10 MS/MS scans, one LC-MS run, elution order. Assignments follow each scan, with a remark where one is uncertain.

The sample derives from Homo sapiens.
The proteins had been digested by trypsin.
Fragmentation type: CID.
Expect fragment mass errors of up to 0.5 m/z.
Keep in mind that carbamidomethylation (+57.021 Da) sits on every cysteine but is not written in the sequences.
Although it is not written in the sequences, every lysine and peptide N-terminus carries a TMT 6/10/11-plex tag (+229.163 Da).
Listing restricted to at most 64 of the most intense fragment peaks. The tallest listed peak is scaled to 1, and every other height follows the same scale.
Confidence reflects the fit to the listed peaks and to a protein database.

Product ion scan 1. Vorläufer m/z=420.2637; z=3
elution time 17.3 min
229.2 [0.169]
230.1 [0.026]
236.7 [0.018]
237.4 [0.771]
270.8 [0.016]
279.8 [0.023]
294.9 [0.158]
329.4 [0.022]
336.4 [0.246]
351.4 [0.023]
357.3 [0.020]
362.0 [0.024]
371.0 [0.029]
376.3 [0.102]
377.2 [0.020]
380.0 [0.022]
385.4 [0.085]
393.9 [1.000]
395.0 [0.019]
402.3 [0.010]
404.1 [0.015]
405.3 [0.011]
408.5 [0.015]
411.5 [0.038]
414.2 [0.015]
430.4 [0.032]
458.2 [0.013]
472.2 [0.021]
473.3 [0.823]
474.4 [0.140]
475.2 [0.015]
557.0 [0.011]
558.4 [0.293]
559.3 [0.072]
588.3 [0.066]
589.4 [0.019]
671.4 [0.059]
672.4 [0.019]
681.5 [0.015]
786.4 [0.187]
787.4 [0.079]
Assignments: 237.4 y2^2, 294.9 y3^2, 336.4 b4^2, 351.4 y4^2, 376.3 y1, 377.2 y1 isotope, 393.9 b5^2, 430.4 b2, 473.3 y2, 474.4 y2 isotope, 558.4 b3, 559.3 b3 isotope, 588.3 y3, 589.4 y3 isotope, 671.4 b4, 672.4 b4 isotope, 786.4 b5, 787.4 b5 isotope
Interpretation: VTQLDPK
Probability correct: 99%
Formula: C51[13C]8H101N11[15N]2O16
Error: -0.4 ppm
Matched intensity: 86%
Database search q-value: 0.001

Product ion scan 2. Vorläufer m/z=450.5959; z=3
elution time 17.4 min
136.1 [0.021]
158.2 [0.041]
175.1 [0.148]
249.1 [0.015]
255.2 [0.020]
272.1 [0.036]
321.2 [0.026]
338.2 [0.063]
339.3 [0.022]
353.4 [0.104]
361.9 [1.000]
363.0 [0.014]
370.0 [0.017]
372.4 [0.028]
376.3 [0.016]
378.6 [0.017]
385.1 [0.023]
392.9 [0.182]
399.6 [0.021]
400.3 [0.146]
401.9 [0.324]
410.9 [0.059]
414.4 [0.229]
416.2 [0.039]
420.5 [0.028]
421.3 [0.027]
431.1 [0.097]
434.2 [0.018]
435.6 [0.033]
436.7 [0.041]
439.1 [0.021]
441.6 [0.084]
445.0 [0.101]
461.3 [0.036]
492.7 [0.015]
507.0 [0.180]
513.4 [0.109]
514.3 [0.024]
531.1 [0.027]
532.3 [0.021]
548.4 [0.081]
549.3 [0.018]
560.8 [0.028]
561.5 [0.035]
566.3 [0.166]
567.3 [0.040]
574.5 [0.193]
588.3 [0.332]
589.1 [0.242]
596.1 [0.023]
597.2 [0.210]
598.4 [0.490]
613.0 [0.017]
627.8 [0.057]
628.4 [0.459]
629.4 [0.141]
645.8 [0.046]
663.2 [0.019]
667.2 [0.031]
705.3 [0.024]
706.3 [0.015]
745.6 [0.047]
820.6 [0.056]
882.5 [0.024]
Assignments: 136.1 Y immonium, 158.2 y1-NH3, 175.1 y1, 321.2 y2-NH3, 338.2 y2, 361.9 y5^2, 372.4 a2, 392.9 b5^2, 400.3 b2, 441.6 b6-H2O^2, 445.0 precursor-H2O^3, 507.0 b7^2, 513.4 b3, 514.3 b3 isotope, 566.3 y4, 567.3 y4 isotope, 588.3 b8^2, 628.4 b4, 629.4 b4 isotope, 882.5 b6-NH3
Interpretation: GLIDRDLYR
Probability correct: 95%
Formula: C57[13C]4H101N16[15N]O17
Error: -0.5 ppm
Matched intensity: 53%
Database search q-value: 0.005
Source protein: Desmoplakin (DSP, P15924)
Residues: 2152-2160
Organism: Homo sapiens

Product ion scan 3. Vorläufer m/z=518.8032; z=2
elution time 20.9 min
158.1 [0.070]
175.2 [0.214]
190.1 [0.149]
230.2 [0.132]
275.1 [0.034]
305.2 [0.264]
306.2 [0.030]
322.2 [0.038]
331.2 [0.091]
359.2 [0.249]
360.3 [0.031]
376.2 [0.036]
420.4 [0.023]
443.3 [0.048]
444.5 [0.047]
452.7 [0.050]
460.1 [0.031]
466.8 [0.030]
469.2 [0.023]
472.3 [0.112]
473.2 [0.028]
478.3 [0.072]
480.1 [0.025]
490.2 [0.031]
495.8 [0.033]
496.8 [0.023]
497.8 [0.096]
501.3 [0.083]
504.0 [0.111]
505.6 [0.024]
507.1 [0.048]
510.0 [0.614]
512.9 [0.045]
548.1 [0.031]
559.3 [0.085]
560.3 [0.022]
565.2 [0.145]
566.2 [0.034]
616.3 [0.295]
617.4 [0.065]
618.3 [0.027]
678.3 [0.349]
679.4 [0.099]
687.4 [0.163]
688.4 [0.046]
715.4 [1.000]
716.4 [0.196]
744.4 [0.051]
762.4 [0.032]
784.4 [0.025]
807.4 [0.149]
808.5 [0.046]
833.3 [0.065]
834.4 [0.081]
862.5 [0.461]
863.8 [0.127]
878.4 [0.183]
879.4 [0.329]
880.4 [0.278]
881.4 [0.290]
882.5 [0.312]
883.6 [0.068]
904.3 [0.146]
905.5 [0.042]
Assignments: 158.1 y1-NH3, 175.2 y1, 305.2 y2-NH3, 322.2 y2, 331.2 a1, 359.2 b1, 360.3 b1 isotope, 472.3 b2, 473.2 b2 isotope, 478.3 y4, 510.0 precursor-H2O^2, 559.3 b3, 560.3 b3 isotope, 565.2 y5, 566.2 y5 isotope, 616.3 b4, 617.4 b4 isotope, 678.3 y6, 679.4 y6 isotope, 715.4 b5, 716.4 b5 isotope, 862.5 b6
Interpretation: ELSGVFR
Probability correct: 98%
Formula: C44[13C]4H78N11[15N]O13
Error: +0.3 ppm
Matched intensity: 55%
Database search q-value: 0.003
Source protein: Insulin receptor substrate 4 (IRS4, O14654)
Residues: 249-255
Organism: Homo sapiens

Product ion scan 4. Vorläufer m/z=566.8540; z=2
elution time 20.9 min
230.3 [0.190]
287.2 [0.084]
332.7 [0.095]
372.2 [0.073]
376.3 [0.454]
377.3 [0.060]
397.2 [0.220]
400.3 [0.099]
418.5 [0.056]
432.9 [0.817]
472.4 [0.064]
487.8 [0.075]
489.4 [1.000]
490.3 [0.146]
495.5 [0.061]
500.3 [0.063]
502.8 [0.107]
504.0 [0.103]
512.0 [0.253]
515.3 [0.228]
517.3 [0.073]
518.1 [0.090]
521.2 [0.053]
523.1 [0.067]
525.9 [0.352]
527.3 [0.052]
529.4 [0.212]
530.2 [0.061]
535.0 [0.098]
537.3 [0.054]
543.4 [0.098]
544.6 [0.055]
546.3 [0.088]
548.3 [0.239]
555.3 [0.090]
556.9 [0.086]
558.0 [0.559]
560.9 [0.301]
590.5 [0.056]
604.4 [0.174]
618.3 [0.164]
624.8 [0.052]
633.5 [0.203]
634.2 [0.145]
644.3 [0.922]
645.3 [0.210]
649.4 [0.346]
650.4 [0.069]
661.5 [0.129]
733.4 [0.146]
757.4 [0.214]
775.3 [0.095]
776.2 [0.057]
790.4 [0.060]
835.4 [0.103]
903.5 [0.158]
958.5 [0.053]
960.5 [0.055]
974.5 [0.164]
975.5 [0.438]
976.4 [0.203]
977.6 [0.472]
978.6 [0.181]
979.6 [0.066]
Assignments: none made
Interpretation: unidentified

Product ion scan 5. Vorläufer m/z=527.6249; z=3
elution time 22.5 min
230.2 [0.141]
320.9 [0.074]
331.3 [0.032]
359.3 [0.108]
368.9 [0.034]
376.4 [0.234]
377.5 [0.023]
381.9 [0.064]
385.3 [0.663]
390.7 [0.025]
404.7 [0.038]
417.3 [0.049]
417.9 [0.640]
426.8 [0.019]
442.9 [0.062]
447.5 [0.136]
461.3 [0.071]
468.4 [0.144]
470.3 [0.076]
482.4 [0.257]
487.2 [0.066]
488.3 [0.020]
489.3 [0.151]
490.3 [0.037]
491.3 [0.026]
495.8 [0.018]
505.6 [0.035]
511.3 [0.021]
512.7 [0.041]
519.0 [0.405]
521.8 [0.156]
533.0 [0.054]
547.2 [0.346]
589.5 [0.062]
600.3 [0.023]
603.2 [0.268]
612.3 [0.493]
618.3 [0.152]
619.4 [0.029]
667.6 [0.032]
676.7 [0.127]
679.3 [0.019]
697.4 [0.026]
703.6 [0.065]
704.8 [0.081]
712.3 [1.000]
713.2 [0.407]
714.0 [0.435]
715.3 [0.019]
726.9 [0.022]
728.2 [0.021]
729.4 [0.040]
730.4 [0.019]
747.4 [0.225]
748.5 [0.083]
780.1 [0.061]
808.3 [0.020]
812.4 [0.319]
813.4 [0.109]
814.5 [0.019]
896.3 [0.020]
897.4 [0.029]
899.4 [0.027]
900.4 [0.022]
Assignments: 359.3 y1-NH3, 376.4 y1, 377.5 y1 isotope, 417.9 y5^2, 489.3 y2, 521.8 precursor-H2O^3, 547.2 b7^2, 603.2 y3 or b8^2, 729.4 b4-H2O, 747.4 b4, 748.5 b4 isotope
Interpretation: LM[+15.9949]EQACNIK
Probability correct: 50%
Other possibilities: EEEERRM[+15.9949]K, 5%
The fragments do not clearly separate these candidates.

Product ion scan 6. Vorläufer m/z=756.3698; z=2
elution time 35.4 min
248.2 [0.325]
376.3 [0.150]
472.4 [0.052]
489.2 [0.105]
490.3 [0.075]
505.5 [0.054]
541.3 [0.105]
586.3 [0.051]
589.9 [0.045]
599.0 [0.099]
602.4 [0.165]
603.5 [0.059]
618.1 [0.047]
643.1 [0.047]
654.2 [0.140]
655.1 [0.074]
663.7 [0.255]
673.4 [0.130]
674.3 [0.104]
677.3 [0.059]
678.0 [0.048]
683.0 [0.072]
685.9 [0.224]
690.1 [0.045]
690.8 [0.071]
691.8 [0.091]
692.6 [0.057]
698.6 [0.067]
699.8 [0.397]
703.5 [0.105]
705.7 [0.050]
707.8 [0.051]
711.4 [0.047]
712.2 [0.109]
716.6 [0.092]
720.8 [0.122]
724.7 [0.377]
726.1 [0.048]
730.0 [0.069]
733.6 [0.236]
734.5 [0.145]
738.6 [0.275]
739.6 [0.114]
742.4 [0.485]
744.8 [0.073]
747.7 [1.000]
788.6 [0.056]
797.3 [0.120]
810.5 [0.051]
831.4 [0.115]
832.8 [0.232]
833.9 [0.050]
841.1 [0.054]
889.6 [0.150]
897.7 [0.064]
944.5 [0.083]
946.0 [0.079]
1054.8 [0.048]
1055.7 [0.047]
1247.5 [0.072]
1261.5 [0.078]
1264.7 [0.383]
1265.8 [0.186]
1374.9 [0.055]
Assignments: none made
Interpretation: unidentified

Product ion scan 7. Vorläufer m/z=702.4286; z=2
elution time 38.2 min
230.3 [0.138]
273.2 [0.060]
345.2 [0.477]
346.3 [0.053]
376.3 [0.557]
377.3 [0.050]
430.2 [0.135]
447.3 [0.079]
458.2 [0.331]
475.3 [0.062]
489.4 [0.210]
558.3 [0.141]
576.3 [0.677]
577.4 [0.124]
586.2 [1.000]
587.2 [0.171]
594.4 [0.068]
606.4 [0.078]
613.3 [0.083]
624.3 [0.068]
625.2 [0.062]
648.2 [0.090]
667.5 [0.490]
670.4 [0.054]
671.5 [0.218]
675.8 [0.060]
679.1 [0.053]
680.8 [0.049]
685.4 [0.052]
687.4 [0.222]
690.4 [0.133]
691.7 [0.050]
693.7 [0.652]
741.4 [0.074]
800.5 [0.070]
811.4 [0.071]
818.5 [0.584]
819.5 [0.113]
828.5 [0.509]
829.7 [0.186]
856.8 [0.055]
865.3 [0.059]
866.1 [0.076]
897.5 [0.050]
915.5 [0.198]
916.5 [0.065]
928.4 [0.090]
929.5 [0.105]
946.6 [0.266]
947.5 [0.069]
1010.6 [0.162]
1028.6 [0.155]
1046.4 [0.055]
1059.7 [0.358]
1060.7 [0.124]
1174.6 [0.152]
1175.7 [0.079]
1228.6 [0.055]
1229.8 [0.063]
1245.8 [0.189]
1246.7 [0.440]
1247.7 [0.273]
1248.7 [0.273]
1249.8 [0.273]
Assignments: 345.2 b1, 376.3 y1, 377.3 y1 isotope, 430.2 a2, 458.2 b2, 489.4 y2, 558.3 a3, 576.3 y3, 577.4 y3 isotope, 586.2 b3, 587.2 b3 isotope, 671.5 a4, 687.4 y4-H2O, 693.7 precursor-H2O^2, 811.4 b5-NH3, 818.5 y5, 819.5 y5 isotope, 828.5 b5, 829.7 b5 isotope, 897.5 b6-H2O, 915.5 b6, 916.5 b6 isotope, 929.5 y6-NH3, 946.6 y6, 947.5 y6 isotope, 1010.6 b7-H2O, 1028.6 b7, 1059.7 y7, 1060.7 y7 isotope
Interpretation: DLQIESLK
Probability correct: 99%
Formula: C57[13C]8H112N12[15N]2O19
Error: -0.8 ppm
Matched intensity: 66%
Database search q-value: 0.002
Source protein: Huntingtin-interacting protein 1-related protein (HIP1R, O75146)
Residues: 353-360
Organism: Homo sapiens

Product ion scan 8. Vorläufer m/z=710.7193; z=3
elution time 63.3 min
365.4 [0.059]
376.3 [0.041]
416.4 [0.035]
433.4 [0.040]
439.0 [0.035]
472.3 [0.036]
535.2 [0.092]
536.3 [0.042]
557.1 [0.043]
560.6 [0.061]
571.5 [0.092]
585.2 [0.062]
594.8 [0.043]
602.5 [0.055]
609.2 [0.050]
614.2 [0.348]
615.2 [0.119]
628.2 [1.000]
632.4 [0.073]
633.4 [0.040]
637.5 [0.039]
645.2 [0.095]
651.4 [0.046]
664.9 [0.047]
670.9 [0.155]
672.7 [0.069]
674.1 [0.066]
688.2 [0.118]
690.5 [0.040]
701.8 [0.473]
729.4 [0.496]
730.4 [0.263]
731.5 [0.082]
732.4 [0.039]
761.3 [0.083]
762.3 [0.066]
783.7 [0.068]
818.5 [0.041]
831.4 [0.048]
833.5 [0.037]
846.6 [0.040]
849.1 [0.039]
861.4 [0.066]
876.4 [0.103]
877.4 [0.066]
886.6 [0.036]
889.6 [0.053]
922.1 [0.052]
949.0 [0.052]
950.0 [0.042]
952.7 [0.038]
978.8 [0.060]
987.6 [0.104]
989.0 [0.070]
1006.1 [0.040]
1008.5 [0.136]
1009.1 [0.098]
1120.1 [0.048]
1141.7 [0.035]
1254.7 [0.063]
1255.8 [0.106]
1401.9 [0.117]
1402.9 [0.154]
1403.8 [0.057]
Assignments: none made
Interpretation: none found

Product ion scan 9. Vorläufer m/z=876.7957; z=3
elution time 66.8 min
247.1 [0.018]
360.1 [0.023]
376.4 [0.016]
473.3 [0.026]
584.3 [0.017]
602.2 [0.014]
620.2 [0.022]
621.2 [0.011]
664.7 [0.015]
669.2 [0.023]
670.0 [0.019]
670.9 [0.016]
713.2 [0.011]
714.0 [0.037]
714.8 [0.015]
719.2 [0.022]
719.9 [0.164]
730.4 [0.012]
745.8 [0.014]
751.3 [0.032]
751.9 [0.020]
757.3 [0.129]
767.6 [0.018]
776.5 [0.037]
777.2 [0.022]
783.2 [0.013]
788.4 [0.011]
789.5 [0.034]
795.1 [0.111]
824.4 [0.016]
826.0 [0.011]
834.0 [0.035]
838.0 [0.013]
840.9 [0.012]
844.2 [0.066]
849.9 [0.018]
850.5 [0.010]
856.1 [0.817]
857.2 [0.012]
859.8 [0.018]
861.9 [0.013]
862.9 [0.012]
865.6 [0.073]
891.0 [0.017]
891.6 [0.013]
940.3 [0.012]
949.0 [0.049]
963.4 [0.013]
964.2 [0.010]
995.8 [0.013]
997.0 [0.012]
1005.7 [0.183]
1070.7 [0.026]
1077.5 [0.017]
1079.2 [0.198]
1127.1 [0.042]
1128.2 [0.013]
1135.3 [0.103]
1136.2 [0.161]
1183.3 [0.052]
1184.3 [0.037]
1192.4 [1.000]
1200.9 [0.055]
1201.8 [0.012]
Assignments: none made
Interpretation: not identified

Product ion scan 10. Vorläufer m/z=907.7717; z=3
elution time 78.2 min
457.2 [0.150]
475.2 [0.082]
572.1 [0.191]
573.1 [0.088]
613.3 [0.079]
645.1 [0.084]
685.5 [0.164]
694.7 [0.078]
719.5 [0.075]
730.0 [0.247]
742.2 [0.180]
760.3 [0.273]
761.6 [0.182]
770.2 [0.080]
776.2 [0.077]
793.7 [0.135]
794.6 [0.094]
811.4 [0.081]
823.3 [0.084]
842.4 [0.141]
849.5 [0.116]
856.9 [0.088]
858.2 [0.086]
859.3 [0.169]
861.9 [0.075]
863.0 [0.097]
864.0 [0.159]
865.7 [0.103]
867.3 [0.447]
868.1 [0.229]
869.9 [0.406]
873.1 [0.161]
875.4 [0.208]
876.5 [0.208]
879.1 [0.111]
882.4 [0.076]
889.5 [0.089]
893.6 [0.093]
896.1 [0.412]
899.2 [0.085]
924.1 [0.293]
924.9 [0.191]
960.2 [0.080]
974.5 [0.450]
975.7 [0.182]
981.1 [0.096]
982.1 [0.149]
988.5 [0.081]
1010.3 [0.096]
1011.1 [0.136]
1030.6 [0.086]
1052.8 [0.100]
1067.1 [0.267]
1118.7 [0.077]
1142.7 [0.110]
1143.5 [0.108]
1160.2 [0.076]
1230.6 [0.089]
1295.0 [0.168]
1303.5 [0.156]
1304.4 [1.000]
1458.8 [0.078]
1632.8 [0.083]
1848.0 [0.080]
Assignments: none made
Interpretation: no reliable match